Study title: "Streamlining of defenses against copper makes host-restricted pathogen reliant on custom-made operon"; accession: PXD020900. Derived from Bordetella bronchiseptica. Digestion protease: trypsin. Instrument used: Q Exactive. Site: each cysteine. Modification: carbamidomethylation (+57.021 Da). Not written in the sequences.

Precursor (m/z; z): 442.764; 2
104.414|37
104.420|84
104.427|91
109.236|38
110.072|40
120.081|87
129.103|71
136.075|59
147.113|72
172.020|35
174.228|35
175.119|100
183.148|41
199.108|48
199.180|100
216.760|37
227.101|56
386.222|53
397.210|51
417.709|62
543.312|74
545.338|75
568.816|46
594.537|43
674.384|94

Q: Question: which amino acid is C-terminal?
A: Arginine, symbol R.

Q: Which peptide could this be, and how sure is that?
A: LPEGLSLR - secure

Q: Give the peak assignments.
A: 175.119: y1; 674.384: y6; 545.338: y5; 386.222: y7^2; 397.210: b4; 183.148: a2

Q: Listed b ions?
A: b4.

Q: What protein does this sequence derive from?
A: Probable zinc-binding dehydrogenase (BB4795, A0A0H3LTD8), residues 112 to 119.

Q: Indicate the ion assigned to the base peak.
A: The signal at m/z 175.119 is annotated y1: the last residue (R), charge 1+.

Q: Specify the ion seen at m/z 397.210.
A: You are looking at b4 at m/z 397.210, which corresponds to the first 4 residues (LPEG), charge 1+.